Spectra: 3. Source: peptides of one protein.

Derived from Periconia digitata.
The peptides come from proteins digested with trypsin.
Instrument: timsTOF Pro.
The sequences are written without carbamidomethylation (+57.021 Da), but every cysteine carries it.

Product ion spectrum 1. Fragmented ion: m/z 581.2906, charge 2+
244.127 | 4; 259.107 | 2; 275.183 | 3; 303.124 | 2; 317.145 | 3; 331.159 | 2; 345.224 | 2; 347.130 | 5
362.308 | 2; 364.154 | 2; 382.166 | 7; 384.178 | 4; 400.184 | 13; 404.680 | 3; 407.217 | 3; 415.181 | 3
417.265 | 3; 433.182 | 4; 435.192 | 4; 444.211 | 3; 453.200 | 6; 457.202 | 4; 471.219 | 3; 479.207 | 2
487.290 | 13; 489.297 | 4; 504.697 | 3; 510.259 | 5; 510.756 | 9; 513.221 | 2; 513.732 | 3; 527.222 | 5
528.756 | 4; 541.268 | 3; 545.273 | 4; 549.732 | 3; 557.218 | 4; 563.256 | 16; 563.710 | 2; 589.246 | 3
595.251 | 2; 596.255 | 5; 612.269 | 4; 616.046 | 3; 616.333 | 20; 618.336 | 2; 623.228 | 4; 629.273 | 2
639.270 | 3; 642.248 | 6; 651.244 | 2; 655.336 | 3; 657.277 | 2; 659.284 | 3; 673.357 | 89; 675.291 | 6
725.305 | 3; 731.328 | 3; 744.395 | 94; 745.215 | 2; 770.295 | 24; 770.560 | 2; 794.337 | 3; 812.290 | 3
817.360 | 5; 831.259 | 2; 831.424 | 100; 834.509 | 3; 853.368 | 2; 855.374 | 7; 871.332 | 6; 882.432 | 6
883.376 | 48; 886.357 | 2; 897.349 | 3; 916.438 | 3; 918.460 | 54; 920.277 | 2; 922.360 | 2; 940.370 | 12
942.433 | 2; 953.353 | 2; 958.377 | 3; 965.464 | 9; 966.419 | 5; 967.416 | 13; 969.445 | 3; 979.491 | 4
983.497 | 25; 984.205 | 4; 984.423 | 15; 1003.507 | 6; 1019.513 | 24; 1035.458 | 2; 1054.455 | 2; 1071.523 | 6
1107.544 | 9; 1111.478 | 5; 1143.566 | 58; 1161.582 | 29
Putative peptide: AATSSAGEAAAVR
Conf.: confident
Alternatives: none in contention
Marked peaks:
mz,ion
244.127,b3+
331.159,b4+
345.224,y3+
400.184,b5-H2O+
407.217,y9-H2O++
471.219,b6-H2O+
487.290,y5+
510.259,y11++
616.333,y6+
655.336,y7-H2O+
657.277,b8-H2O+
673.357,y7+
675.291,b8+
744.395,y8+
817.360,b10+
831.424,y9+
918.460,y10+
969.445,b12-H2O+
1019.513,y11+
1161.582,prec+

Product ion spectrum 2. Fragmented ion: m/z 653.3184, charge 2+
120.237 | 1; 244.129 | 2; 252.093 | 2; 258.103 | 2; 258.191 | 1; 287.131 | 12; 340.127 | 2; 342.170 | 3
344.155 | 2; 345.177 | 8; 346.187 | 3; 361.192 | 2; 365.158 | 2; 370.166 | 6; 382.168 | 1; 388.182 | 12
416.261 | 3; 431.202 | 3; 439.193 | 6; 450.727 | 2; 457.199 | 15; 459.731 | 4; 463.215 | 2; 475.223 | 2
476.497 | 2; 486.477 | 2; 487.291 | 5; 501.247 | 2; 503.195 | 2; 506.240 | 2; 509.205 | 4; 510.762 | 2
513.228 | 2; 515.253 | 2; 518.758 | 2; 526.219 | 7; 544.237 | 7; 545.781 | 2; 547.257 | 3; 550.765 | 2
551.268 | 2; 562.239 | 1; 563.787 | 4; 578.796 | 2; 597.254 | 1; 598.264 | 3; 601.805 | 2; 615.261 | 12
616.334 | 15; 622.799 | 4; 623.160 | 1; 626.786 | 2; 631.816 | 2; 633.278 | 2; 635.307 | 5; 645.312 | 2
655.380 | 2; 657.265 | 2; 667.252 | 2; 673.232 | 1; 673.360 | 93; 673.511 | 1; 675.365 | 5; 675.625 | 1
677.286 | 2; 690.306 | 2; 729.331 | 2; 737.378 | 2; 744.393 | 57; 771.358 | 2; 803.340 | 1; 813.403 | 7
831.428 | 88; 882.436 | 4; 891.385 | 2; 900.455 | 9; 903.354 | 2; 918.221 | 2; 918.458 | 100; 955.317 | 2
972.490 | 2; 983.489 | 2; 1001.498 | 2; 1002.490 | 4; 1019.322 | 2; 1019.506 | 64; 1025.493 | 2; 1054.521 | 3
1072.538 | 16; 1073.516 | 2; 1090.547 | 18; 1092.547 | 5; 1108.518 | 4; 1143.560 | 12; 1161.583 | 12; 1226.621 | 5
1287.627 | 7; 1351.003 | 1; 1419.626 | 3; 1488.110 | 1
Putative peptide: (carb)-TAATSSAGEAAAVR
Conf.: probable
Alternatives: none in contention
Marked peaks:
mz,ion
244.129,int AAT
287.131,b3+
370.166,b4-H2O+
388.182,b4+
416.261,y4+
450.727,y10-H2O++
457.199,b5-H2O+
459.731,y10++
475.223,b5+
487.291,y5+
501.247,y11-H2O++
544.237,b6-H2O+
545.781,y12++
562.239,b6+
615.261,b7-H2O+
616.334,y6+
633.278,b7+
673.360,y7+
690.306,b8+
744.393,y8+
813.403,y9-H2O+
831.428,y9+
900.455,y10-H2O+
918.458,y10+
1001.498,y11-H2O+
1002.490,y11-NH3+
1019.506,y11+
1072.538,y12-H2O+
1073.516,y12-NH3+
1090.547,y12+
1143.560,y13-H2O+
1161.583,y13+

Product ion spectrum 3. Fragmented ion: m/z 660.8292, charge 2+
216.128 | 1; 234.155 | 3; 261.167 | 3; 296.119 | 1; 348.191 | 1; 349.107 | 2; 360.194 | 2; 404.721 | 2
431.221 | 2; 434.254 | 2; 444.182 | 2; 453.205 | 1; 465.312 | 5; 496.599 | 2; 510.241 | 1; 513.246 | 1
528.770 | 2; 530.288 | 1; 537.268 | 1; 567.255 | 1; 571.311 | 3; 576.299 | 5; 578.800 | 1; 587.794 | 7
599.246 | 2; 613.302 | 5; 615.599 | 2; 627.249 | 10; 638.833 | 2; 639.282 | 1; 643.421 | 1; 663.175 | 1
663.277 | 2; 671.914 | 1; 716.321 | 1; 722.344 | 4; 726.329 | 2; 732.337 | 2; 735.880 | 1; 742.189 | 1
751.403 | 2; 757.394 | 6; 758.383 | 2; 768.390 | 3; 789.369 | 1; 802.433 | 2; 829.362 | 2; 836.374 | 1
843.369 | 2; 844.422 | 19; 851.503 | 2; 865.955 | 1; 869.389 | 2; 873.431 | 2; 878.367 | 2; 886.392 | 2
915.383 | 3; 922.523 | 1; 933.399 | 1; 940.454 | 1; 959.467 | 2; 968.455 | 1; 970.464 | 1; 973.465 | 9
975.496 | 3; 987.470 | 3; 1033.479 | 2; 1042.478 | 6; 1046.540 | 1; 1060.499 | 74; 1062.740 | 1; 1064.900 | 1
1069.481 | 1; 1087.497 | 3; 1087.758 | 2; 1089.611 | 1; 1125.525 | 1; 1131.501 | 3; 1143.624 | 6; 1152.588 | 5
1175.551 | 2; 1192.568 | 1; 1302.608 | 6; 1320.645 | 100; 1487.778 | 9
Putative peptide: FISESWHVTSK
Conf.: confident
Alternatives: none in contention
Marked peaks:
mz,ion
216.128,y2-H2O+
348.191,b3+
434.254,y4+
510.241,int SWHV
571.311,y5+
732.337,b6-H2O+
757.394,y6+
844.422,y7+
869.389,b7-H2O+
968.455,b8-H2O+
973.465,y8+
1042.478,y9-H2O+
1060.499,y9+
1087.497,b9+
1320.645,prec+

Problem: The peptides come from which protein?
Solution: Copper transport protein (PDIGIT_LOCUS8110, A0A9W4UFH1).

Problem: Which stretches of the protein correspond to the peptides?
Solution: FISESWHVTSK (57-67), TAATSSAGEAAAVR (125-138), AATSSAGEAAAVR (126-138).

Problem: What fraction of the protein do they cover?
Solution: Of 218 residues, they cover 25 (11%).